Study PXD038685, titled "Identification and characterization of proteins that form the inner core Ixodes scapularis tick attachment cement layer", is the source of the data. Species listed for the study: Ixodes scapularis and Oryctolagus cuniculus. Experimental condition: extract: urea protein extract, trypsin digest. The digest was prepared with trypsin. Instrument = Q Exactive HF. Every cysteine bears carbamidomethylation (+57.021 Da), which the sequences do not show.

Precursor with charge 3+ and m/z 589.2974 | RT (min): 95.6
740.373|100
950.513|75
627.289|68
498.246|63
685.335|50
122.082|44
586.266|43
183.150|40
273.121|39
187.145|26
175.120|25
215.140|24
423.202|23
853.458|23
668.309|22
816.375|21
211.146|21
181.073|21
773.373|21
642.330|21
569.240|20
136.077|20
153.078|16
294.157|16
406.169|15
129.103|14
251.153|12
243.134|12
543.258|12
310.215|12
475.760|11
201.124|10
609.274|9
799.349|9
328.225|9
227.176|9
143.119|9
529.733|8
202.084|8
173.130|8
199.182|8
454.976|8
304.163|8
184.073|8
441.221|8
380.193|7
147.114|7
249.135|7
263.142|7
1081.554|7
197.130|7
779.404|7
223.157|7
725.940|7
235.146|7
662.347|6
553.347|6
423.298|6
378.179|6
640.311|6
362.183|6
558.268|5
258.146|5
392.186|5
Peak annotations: {"y6": 740.373, "y8": 950.513, "y5": 627.289, "y4": 498.246, "b5": 685.335, "b4": 586.266, "int(PI-CO)": 183.150, "y1": 175.120, "int(LE-CO)": 215.140, "b3": 423.202, "y7": 853.458, "b6": 816.375, "int(PI)": 211.146, "b1": 181.073, "imm Y": 136.077, "a1": 153.078, "b2": 294.157, "int(LE)": 243.134, "y8++": 475.760, "y5-H2O": 609.274, "int(II)": 227.176, "int(II-CO)": 199.182, "y2": 304.163, "y3": 441.221, "int(YV)": 263.142, "y9": 1081.554, "int(YV-CO)": 235.146, "a4": 558.268, "int(EYV)": 392.186}
Likeliest peptide: [Carbamyl]-HLEYVMPIIEGHER
ID confidence: 0.85
Competing matches: none in contention
Modifications: carbamylation on the N-terminus | Theoretical neutral mass: 1764.8617 Da | Matched intensity: 64% | Cleavages seen: 13 of 13 | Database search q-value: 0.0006 | Neutral mass: 1764.870 Da | Order not fixed by the main ion series: none